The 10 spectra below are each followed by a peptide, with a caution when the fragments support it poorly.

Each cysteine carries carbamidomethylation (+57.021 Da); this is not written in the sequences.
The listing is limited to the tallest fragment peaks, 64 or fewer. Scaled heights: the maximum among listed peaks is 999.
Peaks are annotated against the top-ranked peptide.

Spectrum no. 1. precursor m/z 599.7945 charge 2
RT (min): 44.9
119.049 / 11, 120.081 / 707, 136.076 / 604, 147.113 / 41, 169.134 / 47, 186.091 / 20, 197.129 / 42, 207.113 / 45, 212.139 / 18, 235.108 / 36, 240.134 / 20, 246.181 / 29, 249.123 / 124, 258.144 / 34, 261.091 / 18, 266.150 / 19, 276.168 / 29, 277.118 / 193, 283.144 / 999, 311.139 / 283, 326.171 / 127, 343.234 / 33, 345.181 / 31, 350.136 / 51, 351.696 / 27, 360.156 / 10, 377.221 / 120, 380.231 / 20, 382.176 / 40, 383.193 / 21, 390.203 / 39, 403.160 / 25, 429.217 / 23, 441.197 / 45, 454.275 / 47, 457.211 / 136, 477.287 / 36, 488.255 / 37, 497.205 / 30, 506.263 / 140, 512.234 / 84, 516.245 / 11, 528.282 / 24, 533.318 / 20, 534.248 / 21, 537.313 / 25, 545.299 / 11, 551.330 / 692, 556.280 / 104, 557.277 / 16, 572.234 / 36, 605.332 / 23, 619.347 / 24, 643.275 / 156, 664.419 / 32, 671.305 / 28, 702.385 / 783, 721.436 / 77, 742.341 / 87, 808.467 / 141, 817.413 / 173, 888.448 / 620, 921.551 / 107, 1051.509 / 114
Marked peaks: y1 +K at 147.113 | y2 +V at 246.181 | y3 +M at 377.221 | y4 +E at 506.263 | y5 +V at 605.332 | y6 +P at 702.385 | y6^2+ at 351.696 | y7 +D at 817.413 | y8 +A at 888.448 | y9 +Y at 1051.509 | b2 +FY at 311.139 | b3 +A at 382.176 | b4 +D at 497.205 | y4-18 at 488.255 | a2 at 283.144 | internal PV-28 at 169.134 | internal PV at 197.129 | internal YA-28 at 207.113 | internal YA at 235.108 | internal EM at 261.091 | internal PVE at 326.171 | internal YAD at 350.136 | internal VEM at 360.156 | internal ADPV at 383.193 | internal DPVE at 441.197 | internal PVEM at 457.211 | internal PVEMV at 556.280 | Imm-F at 120.081 | Imm-Y at 136.076
Top hit: FYADPVEMVK 99%

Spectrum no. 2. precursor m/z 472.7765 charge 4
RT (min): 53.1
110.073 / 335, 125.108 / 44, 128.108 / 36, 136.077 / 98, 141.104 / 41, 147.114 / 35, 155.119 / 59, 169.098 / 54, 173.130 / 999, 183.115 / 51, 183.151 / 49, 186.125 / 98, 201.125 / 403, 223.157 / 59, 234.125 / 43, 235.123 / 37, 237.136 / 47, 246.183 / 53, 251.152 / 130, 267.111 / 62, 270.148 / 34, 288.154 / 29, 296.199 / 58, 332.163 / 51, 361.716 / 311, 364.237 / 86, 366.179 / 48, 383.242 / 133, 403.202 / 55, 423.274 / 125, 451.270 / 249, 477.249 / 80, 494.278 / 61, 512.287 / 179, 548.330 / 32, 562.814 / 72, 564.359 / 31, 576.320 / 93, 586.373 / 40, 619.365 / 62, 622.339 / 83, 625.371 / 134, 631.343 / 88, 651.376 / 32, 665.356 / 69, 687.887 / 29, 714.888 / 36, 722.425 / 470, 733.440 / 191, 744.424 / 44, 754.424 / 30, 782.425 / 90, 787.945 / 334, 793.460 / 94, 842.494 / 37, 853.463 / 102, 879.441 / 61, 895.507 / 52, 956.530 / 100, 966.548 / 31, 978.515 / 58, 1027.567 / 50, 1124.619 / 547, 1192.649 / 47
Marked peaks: y1 +K at 147.114 | y2 +V at 246.183 | y3 +H at 383.242 | y4 +E at 512.287 | y5 +I at 625.371 | y6 +P at 722.425 | y6^2+ at 361.716 | y7 +A at 793.460 | y8 +Y at 956.530 | y9 +A at 1027.567 | y10 +P at 1124.619 | y10^2+ at 562.814 | y11^2+ +H at 631.343 | y12^2+ +L at 687.887 | y13^2+ +I at 744.424 | y14^2+ +S at 787.945 | b2 +LS at 201.125 | y4-18 at 494.278 | y11-18^2+ at 622.339 | b2-18 at 183.115 | b3-18 at 296.199 | a2 at 173.130 | internal PA-28 at 141.104 | internal PA at 169.098 | internal LH-28 at 223.157 | internal HP at 235.123 | internal HV at 237.136 | internal LH at 251.152 | internal EH at 267.111 | internal PAY at 332.163 | internal ILH at 364.237 | internal EHV at 366.179 | internal PAYA at 403.202 | internal SILH at 451.270 | internal PIEH at 477.249 | internal PIEHV at 576.320 | Imm-H at 110.073 | Imm-Y at 136.077
Top hit: LSLSILHPAYAPIEHVK 99%

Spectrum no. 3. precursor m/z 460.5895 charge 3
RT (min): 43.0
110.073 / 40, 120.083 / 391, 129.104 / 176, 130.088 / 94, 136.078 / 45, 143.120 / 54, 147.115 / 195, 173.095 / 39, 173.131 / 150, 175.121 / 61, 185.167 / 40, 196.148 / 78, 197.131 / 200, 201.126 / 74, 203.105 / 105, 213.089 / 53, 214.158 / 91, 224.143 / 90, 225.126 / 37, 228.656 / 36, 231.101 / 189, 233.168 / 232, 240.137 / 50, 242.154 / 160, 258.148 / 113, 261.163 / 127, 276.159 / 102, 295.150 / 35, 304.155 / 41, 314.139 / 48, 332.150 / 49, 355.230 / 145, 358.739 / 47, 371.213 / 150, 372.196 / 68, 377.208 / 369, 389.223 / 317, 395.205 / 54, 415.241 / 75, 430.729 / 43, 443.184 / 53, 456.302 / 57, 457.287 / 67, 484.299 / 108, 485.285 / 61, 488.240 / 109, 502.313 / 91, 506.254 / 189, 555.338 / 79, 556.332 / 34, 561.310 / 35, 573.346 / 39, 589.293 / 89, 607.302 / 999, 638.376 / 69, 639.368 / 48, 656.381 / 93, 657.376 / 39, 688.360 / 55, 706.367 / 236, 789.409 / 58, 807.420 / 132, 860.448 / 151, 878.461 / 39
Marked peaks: y1 +K at 147.115 | y2 +E at 276.159 | y3 +T at 377.208 | y4 +E at 506.254 | y5 +T at 607.302 | y5^2+ at 304.155 | y6 +V at 706.367 | y7 +T at 807.420 | y8 +A at 878.461 | b2 +QL at 242.154 | b3 +F at 389.223 | b4 +I at 502.313 | b5 +A at 573.346 | y1-18 at 129.104 | y1-17 at 130.088 | y2-18 at 258.148 | y4-18 at 488.240 | y5-18 at 589.293 | y5-18^2+ at 295.150 | y6-18 at 688.360 | y7-18 at 789.409 | y7-18^2+ at 395.205 | y8-18 at 860.448 | y8-18^2+ at 430.729 | b2-18 at 224.143 | b2-17 at 225.126 | b3-18 at 371.213 | b3-17 at 372.196 | b4-18 at 484.299 | b4-17 at 485.285 | b5-18 at 555.338 | b6-18 at 656.381 | b6-17 at 657.376 | a2 at 214.158 | internal AT at 173.095 | internal TV-28 at 173.131 | internal TV at 201.126 | internal TE-28 at 203.105 | internal TE-18 at 213.089 | internal TE at 231.101 | internal LF-28 at 233.168 | internal LF at 261.163 | internal TET-18 at 314.139 | internal TET at 332.150 | Imm-F at 120.083
Top hit: QLFIATVTETEK 99%

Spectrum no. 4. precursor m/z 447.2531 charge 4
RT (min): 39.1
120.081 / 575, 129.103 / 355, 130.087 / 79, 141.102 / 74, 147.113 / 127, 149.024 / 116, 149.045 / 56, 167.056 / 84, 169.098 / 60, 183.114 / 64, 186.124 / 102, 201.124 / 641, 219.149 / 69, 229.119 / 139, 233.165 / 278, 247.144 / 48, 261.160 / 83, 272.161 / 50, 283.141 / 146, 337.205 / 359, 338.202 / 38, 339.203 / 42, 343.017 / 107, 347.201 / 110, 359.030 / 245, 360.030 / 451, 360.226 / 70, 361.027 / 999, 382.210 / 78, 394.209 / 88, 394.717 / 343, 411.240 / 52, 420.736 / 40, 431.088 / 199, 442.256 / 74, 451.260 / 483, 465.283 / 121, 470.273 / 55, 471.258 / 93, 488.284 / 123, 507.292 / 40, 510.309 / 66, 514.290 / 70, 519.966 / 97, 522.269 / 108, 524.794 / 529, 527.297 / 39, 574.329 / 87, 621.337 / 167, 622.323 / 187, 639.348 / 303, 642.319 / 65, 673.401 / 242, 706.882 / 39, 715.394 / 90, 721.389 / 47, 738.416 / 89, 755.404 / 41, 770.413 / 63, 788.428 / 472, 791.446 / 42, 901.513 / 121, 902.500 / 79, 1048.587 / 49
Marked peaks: y1 +K at 147.113 | y3 +NV at 360.226 | y4 +Q at 488.284 | y6 +GK at 673.401 | y6^2+ at 337.205 | y7 +D at 788.428 | y7^2+ at 394.717 | y8 +L at 901.513 | y8^2+ at 451.260 | y9 +F at 1048.587 | y9^2+ at 524.794 | y10^2+ +V at 574.329 | y13^2+ +PAN at 715.394 | y14^3+ +K at 519.966 | b2 +DL at 229.119 | b6 at 639.348 | b7 +V at 738.416 | y1-18 at 129.103 | y1-17 at 130.087 | y4-18 at 470.273 | y4-17 at 471.258 | y7-18 at 770.413 | y8-18^2+ at 442.256 | y13-17^2+ at 706.882 | b3-18 at 339.203 | b5-18 at 507.292 | b6-18 at 621.337 | b6-17 at 622.323 | b7-17 at 721.389 | a2 at 201.124 | internal PA-28 at 141.102 | internal PA at 169.098 | internal GK at 186.124 | internal VF-28 at 219.149 | internal FL-28 at 233.165 | internal VF at 247.144 | internal FL at 261.160 | internal PAN at 283.141 | internal PANV at 382.210 | Imm-F at 120.081
Top hit: DLKPANVFLDGKQNVK 99%

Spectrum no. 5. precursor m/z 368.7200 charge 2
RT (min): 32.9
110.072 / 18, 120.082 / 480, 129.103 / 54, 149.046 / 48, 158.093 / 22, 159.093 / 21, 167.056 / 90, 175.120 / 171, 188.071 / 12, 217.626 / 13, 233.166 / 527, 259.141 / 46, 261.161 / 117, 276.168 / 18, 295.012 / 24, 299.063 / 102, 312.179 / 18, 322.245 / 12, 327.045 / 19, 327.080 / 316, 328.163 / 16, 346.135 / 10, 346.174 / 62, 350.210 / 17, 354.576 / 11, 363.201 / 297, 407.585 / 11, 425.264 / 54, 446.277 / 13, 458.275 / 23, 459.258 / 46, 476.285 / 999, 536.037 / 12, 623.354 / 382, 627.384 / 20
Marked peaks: y1 +R at 175.120 | y2 +T at 276.168 | y3 +S at 363.201 | y4 +I at 476.285 | y5 +F at 623.354 | y5^2+ at 312.179 | b2 +LF at 261.161 | y1-17 at 158.093 | y2-17 at 259.141 | y3-17 at 346.174 | y4-18 at 458.275 | y4-17 at 459.258 | a2 at 233.166 | Imm-F at 120.082
Top hit: LFISTR 35%; alternatively IFLSTR 35%; alternatively LFLSTR 15%

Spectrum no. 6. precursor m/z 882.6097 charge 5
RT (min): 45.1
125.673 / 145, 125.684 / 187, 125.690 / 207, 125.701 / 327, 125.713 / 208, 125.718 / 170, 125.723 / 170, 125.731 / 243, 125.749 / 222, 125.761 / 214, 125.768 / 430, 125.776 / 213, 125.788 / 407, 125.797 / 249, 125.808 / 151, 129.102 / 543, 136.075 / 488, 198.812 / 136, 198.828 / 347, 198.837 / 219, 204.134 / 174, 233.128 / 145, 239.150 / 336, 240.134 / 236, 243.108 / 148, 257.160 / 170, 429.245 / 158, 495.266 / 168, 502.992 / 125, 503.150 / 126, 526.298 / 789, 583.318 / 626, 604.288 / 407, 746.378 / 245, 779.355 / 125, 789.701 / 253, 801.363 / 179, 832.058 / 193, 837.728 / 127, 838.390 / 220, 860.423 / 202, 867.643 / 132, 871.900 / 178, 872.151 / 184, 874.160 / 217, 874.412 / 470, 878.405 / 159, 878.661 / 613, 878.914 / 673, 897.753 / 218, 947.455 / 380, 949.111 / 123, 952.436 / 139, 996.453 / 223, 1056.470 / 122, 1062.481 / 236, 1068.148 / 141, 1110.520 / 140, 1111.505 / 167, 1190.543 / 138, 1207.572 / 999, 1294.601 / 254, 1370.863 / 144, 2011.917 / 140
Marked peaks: y2 +GK at 204.134 | y4 +PQ at 429.245 | y5 +P at 526.298 | y6 +G at 583.318 | y7 +Y at 746.378 | y8 +N at 860.423 | y9 +S at 947.455 | y10 +Y at 1110.520 | y11 +P at 1207.572 | y11^2+ at 604.288 | y12 +S at 1294.601 | b2 +KQ at 257.160 | b9^2+ at 495.266 | b23^3+ at 832.058 | y1-18 at 129.102 | y11-17 at 1190.543 | b2-18 at 239.150 | b2-17 at 240.134 | internal GGQ at 243.108 | Imm-Y at 136.075
Top hit: KQPHGGQQKPSYGSGYQSHQGQQQSYNQSPYSNYGPPQGK at M+1 85%

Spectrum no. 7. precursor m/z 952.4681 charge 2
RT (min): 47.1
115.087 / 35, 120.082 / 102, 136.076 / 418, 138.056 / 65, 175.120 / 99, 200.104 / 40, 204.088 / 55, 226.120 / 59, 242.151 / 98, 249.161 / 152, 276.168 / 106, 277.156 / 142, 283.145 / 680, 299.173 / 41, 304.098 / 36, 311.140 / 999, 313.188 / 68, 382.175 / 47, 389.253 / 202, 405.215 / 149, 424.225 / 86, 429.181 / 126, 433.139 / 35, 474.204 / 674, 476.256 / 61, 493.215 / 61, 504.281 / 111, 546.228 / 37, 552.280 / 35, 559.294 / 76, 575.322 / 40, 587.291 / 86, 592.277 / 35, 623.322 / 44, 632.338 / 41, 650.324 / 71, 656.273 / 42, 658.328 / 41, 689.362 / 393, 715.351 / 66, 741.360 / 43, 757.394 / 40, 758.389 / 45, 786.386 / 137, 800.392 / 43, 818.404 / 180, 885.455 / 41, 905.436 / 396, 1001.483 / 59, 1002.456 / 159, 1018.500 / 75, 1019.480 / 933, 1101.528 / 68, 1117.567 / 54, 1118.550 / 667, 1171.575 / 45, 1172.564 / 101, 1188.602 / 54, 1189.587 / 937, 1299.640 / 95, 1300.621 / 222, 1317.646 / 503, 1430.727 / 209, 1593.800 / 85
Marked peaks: y1 +R at 175.120 | y2 +T at 276.168 | y3 +L at 389.253 | y4 +N(deam) at 504.281 | y5 +Q at 632.338 | y6 +G at 689.362 | y7 +E at 818.404 | y8 +S at 905.436 | y9 +N at 1019.480 | y10 +V at 1118.550 | y11 +A at 1189.587 | y12 +Q at 1317.646 | y13 +L at 1430.727 | y14 +Y at 1593.800 | b2 +YF at 311.140 | b3 +Y at 474.204 | b4 +L at 587.291 | b5 +Q at 715.351 | b6 +A at 786.386 | b7 +V at 885.455 | y7-18 at 800.392 | y9-17 at 1002.456 | y10-17 at 1101.528 | y11-18 at 1171.575 | y11-17 at 1172.564 | y12-18 at 1299.640 | y12-17 at 1300.621 | y12-18^2+ at 650.324 | a2 at 283.145 | a4 at 559.294 | a6 at 758.389 | internal QA at 200.104 | internal LQ at 242.151 | internal YL-28 at 249.161 | internal YL at 277.156 | internal QAV at 299.173 | internal LQA at 313.188 | internal YLQ at 405.215 | internal FYL at 424.225 | internal YLQA at 476.256 | Imm-F at 120.082 | Imm-Y at 136.076
Top hit: YFYLQAVNSEGQN(deam)LTR 98%

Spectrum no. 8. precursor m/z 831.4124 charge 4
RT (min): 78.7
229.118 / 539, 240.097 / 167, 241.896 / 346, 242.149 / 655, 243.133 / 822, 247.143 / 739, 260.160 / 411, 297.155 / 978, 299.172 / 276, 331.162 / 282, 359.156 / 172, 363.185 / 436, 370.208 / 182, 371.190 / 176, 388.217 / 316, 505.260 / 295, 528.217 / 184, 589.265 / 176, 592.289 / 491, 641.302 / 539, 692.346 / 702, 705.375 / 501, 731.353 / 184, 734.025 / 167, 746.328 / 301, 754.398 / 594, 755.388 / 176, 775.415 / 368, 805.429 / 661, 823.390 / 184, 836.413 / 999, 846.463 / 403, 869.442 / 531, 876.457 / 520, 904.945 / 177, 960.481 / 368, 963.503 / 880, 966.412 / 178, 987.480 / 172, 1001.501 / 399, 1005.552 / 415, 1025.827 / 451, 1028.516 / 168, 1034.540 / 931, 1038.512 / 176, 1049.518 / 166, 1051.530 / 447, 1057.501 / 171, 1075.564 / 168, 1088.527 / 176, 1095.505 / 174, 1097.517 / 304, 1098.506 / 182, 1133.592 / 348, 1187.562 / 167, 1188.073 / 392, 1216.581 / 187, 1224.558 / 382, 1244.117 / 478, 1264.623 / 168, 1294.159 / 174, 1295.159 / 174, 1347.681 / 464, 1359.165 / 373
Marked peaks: y3 +SEK at 363.185 | y6 +ETV at 692.346 | y7 +L at 805.429 | y8 +A at 876.457 | y9 +S at 963.503 | y10 +A at 1034.540 | y11 +V at 1133.592 | y12 +M at 1264.623 | y21^2+ at 1187.562 | y22^2+ +I at 1244.117 | y24^2+ +MV at 1359.165 | y27^3+ +SGV at 987.480 | y28^3+ +D at 1025.827 | b2 +VF at 247.143 | y19-18^2+ at 1057.501 | internal DSGV at 359.156 | internal ELQ at 371.190 | y21^2+ M+1 at 1188.073
Top hit: VFDSGVMVIELQSHKEEEMVASALETVSEK at M+1 90%

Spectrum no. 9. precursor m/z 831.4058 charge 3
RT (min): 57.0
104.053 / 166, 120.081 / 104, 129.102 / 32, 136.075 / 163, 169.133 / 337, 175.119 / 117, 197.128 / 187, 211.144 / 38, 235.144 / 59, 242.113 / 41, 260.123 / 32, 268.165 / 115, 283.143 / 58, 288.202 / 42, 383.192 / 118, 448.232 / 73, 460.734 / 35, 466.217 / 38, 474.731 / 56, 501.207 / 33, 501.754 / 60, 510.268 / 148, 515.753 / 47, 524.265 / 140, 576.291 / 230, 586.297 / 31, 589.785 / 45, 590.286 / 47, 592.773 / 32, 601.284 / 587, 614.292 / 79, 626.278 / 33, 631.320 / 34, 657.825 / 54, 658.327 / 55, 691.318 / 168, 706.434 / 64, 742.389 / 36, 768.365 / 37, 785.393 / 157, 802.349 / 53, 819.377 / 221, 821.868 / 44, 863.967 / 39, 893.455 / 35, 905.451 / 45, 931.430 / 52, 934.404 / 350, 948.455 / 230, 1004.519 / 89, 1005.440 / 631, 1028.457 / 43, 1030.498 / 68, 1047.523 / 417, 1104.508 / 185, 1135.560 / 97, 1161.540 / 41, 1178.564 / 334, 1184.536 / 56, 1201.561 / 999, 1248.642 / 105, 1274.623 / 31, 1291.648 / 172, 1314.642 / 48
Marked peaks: y1 +R at 175.119 | y2 +I at 288.202 | y3 +C at 448.232 | y4 +Q at 576.291 | y5 +D at 691.318 | y6 +Q at 819.377 | y7 +D at 934.404 | y8 +A at 1005.440 | y9 +V at 1104.508 | y10 +P at 1201.561 | y10^2+ at 601.284 | y11 +L at 1314.642 | y11^2+ at 657.825 | b4 at 501.207 | b5 +L at 614.292 | b6 +K(carb) at 785.393 | b7 +Y at 948.455 | b7^2+ at 474.731 | b8 +V at 1047.523 | b8^2+ at 524.265 | b9 +M at 1178.564 | b9^2+ at 589.785 | b10 +L at 1291.648 | y6-17 at 802.349 | y10-17 at 1184.536 | y10-17^2+ at 592.773 | b6-17 at 768.365 | b7-17 at 931.430 | b7-17^2+ at 466.217 | b8-17 at 1030.498 | b8-17^2+ at 515.753 | b9-17 at 1161.540 | b10-17 at 1274.623 | a5 at 586.297 | internal PV-28 at 169.133 | internal PV at 197.128 | internal LP at 211.144 | internal PVA at 268.165 | internal PVAD at 383.192 | internal PVADQD at 626.278 | Imm-M at 104.053 | Imm-F at 120.081 | Imm-Y at 136.075 | b9^2+ M+1 at 590.286 | y11^2+ M+1 at 658.327
Top hit: FTDHLK(carb)YVMLPVADQDQCIR 85%; alternatively (carb)-FTDHLKYVMLPVADQDQCIR 15%

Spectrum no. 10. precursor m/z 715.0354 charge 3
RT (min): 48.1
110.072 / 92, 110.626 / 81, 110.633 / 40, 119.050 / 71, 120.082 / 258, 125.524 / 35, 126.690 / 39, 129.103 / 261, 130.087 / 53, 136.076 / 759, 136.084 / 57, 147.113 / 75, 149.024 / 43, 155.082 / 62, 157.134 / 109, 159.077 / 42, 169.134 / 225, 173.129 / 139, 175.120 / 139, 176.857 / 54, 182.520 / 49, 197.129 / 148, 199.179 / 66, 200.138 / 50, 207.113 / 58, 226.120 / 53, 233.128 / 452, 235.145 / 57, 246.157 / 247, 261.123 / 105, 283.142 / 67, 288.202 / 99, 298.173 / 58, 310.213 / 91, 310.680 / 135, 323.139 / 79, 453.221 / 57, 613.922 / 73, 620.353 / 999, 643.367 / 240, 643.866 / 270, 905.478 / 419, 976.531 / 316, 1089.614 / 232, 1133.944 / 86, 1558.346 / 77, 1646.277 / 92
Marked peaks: y1 +K at 147.113 | y9 at 976.531 | y10 +I at 1089.614 | y12^2+ +PV at 643.367 | y1-18 at 129.103 | y1-17 at 130.087 | internal PVI at 310.213 | Imm-F at 120.082 | Imm-Y at 136.076 | y12^2+ M+1 at 643.866
Top hit: FGPYYTEPVIAGLDPKTFK 60%

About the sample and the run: Sample from Homo sapiens. Digestion of the proteins employed trypsin. Tandem mass spectra were obtained by HCD.